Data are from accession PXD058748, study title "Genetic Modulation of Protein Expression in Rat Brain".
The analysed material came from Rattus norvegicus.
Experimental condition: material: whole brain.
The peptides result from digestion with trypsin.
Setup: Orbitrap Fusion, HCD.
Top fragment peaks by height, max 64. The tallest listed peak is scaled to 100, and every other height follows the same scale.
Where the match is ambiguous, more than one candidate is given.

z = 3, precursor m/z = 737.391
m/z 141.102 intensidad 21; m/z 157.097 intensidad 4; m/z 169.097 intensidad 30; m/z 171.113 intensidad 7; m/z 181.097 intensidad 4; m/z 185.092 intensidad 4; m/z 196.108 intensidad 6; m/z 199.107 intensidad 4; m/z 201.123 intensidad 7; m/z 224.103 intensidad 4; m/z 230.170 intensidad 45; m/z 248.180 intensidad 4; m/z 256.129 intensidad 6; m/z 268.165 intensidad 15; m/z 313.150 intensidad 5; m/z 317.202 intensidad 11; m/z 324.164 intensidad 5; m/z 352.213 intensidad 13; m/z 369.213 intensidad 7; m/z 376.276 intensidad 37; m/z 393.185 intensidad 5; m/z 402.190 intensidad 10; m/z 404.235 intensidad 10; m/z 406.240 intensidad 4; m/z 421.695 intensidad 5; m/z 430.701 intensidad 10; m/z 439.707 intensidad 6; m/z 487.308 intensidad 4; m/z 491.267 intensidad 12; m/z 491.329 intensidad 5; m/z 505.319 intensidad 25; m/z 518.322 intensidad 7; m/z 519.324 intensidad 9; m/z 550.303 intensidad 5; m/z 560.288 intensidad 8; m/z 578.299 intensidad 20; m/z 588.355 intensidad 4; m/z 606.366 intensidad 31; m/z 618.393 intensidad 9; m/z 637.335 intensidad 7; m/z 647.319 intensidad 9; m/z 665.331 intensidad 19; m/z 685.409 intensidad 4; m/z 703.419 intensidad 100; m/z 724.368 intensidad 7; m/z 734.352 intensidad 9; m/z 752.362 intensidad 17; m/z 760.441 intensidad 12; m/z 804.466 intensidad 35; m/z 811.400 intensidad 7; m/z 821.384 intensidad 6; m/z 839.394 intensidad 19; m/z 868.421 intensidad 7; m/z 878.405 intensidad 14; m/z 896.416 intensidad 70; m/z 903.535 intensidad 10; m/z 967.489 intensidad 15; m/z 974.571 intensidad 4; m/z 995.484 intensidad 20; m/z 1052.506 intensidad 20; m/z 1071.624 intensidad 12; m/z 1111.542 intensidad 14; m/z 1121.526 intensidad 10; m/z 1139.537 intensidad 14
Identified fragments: y1 +K[TMT6plex] = 376.276; y2 +E = 505.319; y3 +T = 606.366; y4 +P = 703.419; y4^2 = 352.213; y5 +T = 804.466; y6 +V = 903.535; y7 +A = 974.571; y8 +P = 1071.624; b1 +[TMT6plex]-S = 317.202; b2 +S = 404.235; b3 +S = 491.267; b4 +S = 578.299; b5 +S = 665.331; b6 +S = 752.362; b7 +S = 839.394; b8 +G = 896.416; b9 +V = 995.484; b10 +G = 1052.506; b11 +S = 1139.537; y2-H2O = 487.308; y3-H2O = 588.355; y4-H2O = 685.409; b4-H2O = 560.288; b5-H2O = 647.319; b6-H2O = 734.352; b7-H2O = 821.384; b8-H2O = 878.405; b11-H2O = 1121.526; a4 = 550.303; a5 = 637.335; a6 = 724.368; a7 = 811.400; a8 = 868.421; a9 = 967.489; a11 = 1111.542; int(PA-CO) = 141.102; int(GV) = 157.097; int(PA) = 169.097; int(AV) = 171.113; int(TP-H2O) = 181.097; int(SP) = 185.092; int(TP) = 199.107; int(VT) = 201.123; int(SPA) = 256.129; int(PAV) = 268.165; int(GSPA) = 313.150; int(PAVT) = 369.213; intact tag = 230.170
Peptide matches:
* [TMT6plex]-SSSSSSSGVGSPAVTPTEK[TMT6plex]	0.99
PTMs: a TMT 6/10/11-plex tag on the N-terminus and a TMT 6/10/11-plex tag on K19
Monoisotopic mass: 2209.1480 Da
Share of listed intensity explained: 89%
From protein: SLIT-ROBO Rho GTPase activating protein 3 (Srgap3, A0A8I6GHT9)
Residues: 1073-1091
Residues the ladder does not order: none